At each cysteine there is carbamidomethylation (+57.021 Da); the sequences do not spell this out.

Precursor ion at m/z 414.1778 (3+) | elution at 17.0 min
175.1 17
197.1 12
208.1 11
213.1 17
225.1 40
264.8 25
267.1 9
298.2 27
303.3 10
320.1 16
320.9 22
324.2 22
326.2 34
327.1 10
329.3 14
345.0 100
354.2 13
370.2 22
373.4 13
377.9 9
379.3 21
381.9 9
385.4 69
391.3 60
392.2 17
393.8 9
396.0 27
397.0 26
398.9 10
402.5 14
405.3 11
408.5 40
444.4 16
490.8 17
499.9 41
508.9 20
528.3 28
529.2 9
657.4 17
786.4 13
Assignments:
mz,ion
175.1,y1 +R
391.3,y3 +SE
528.3,y4 +H
264.8,y4(2+)
657.4,y5 +E
329.3,y5(2+)
786.4,y6 +E
393.8,y6(2+)
444.4,y7(2+) +T
508.9,y8(2+) +E
385.4,y9(3+) +H
225.1,b2 +SH
354.2,b3 +E
499.9,y8-H2O(2+)
197.1,a2
326.2,a3
408.5,parent-H2O(3+)
392.2,y3 M+1
529.2,y4 M+1
Leading candidate: SHETEEHSER (very high)
Modified residues: none
Chemical formula: C48H73N17O22
Calculated mass: 1239.5116 Da
Share of listed intensity explained: 54%
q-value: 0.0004
Neutral mass: 1239.512 Da

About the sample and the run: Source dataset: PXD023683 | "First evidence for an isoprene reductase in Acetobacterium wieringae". Sample conditions: organism: enrichment culture (Acetobacterium wieringae and Comamonas sp.); material: cells; medium: H2/bicarbonate minimal medium; treatment: isoprene; time: 10 days. Digestion of the proteins employed trypsin. The spectra come from Orbitrap Fusion Lumos, and fragmentation was by HCD. Fragment tolerance: 0.5 m/z.